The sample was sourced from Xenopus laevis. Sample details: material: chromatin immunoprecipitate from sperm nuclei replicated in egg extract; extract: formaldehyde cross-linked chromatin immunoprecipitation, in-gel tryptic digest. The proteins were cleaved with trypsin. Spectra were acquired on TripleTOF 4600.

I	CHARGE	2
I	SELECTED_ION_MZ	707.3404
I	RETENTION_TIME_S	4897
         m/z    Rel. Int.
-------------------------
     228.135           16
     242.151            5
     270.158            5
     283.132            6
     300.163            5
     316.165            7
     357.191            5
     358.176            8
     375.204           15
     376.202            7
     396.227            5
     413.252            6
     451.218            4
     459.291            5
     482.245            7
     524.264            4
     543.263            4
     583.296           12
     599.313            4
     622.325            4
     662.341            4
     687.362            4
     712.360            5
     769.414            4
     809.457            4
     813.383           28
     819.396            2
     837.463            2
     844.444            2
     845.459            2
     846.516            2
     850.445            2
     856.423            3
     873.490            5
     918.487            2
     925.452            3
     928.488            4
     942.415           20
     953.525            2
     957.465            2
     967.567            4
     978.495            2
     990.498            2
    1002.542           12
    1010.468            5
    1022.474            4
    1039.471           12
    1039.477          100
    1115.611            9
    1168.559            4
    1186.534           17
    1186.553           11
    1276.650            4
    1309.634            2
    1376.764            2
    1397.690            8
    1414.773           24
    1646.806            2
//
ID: NLFPETETGSYR (90%)
Chemical formula: C62H92N16O22 | Intensity explained: 31% | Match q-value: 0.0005 | Source protein: Iron-sulfur cluster assembly factor IBA57, mitochondrial (iba57.S, A0A1L8FQC7) | Protein positions: 170-181 | Organism: Xenopus laevis | Measured neutral mass: 1412.666 Da | Residues the ladder does not order: N1-L2, T6-T8, G9-R12
Peak labels: 228.135 = b2, 357.191 = b3-H2O, 358.176 = b3-NH3, 375.204 = b3, 482.245 = y4, 583.296 = b5-H2O, 813.383 = y7, 942.415 = y8, 1039.471 = y9, 1186.534 = y10